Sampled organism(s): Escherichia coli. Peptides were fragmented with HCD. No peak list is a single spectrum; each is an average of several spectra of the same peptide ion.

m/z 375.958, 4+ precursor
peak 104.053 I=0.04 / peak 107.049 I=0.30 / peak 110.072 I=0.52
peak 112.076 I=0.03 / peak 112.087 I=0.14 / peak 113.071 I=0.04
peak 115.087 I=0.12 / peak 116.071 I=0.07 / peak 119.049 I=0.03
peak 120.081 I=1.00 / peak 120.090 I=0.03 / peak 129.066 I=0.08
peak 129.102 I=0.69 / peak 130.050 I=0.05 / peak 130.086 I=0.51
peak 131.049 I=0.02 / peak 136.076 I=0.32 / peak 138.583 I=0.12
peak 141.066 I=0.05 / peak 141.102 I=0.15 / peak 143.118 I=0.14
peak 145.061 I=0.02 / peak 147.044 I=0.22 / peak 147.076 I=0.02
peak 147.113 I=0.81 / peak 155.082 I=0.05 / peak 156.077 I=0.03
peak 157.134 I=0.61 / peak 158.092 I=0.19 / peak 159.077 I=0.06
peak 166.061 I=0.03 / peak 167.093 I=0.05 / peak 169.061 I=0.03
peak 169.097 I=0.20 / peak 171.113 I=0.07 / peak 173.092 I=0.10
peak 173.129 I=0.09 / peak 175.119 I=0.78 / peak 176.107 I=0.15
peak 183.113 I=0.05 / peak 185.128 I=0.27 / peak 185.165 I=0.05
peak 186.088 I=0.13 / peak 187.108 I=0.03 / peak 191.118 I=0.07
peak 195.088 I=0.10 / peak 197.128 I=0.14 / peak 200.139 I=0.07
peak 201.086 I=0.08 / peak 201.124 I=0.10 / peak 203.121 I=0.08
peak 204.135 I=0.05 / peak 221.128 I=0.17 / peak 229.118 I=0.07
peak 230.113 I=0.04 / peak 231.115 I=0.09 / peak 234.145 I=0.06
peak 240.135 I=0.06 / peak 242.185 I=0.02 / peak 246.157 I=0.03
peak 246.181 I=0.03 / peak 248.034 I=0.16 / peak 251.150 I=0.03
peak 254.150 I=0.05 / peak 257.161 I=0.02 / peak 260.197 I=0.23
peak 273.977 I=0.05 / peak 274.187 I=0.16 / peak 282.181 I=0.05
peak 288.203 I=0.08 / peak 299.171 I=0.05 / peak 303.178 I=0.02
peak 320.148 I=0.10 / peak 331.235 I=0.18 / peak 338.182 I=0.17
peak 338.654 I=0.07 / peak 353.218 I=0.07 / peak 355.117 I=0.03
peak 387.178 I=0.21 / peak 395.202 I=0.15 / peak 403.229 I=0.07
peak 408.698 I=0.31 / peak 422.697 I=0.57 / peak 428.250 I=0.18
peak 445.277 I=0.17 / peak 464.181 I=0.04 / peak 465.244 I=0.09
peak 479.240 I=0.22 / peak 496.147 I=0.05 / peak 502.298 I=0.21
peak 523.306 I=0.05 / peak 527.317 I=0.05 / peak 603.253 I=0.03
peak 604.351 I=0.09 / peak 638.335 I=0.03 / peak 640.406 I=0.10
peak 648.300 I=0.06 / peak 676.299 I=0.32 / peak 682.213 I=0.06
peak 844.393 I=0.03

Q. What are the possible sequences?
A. ALGHC[Carbamidomethyl]HPALVNALK, 99%

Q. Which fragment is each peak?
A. 110.072 Imm-H, 129.102 y1-H2O, 130.086 y1-NH3, 147.113 y1, 157.134 a2, 185.128 b2, 242.185 y2-H2O, 260.197 y2, 282.181 PAL internal, 299.171 NAL internal, 331.235 y3, 338.654 b6++, 355.117 GHC[Carbamidomethyl] internal, 387.178 b7++, 422.697 b8++, 428.250 y4-NH3, 445.277 y4, 479.240 b9++, 527.317 y5-NH3, 640.406 y6-NH3, 648.300 a6, 676.299 b6, 844.393 b8